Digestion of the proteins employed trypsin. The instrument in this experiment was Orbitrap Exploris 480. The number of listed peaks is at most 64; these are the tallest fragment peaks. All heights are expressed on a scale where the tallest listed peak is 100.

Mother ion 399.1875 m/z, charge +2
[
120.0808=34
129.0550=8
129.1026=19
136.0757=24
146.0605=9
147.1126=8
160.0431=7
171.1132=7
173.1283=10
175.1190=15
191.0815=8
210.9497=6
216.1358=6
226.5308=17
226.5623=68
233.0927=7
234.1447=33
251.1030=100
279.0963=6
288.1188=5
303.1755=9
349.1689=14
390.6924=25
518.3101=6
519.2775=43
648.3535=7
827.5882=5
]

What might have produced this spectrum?
1) DYGLDSK, 95%

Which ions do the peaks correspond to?
y1	147.1126
y2	234.1447
y3	349.1689
y5	519.2775
b2	279.0963
y1-18	129.1026
y2-18	216.1358
a2	251.1030
GL internal	171.1132
Y immonium	136.0757

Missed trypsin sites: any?
It has none.

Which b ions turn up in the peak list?
b2.